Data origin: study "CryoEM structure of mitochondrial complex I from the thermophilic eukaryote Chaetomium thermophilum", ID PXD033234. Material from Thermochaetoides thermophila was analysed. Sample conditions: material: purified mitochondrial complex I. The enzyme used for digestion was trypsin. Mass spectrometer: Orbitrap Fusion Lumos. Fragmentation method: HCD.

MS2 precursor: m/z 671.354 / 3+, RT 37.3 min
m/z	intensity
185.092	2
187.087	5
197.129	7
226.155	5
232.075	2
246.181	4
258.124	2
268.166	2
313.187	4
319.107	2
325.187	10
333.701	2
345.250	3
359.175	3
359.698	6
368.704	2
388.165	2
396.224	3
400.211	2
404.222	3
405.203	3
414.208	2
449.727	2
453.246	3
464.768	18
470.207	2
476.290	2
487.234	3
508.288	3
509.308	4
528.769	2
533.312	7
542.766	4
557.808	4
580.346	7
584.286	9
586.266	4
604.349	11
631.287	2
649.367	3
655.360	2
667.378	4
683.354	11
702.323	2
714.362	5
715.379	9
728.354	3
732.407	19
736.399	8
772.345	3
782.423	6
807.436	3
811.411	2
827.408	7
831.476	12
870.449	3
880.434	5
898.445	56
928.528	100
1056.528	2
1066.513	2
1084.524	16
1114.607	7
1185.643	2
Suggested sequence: SPKPVASC(cam)AWPVQAGMVVK
How sure: near certain
Intensity explained: 83% | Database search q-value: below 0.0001
Fragment ions:
  246.181 y2 +VK
  345.250 y3 +V
  476.290 y4 +M
  533.312 y5 +G
  604.349 y6 +A
  732.407 y7 +Q
  831.476 y8 +V
  928.528 y9 +P
  464.768 y9++
  1114.607 y10 +W
  557.808 y10++
  1185.643 y11 +A
  185.092 b2 +SP
  313.187 b3 +K
  509.308 b5 +PV
  580.346 b6 +A
  667.378 b7 +S
  827.408 b8 +C(cam)
  414.208 b8++
  898.445 b9 +A
  449.727 b9++
  1084.524 b10 +W
  542.766 b10++
  715.379 y7-NH3
  649.367 b7-H2O
  325.187 b7-H2O++
  405.203 b8-H2O++
  880.434 b9-H2O
  1066.513 b10-H2O
  870.449 a9
  1056.528 a10
  197.129 internal PV
  226.155 internal PK
  232.075 internal C(cam)A
  258.124 internal AW
  268.166 internal PVA
  319.107 internal ASC(cam)
  359.175 internal AGMV
  388.165 internal QAGM
  396.224 internal PVQA
  453.246 internal PVQAG
  584.286 internal PVQAGM
  586.266 internal PVASC(cam)A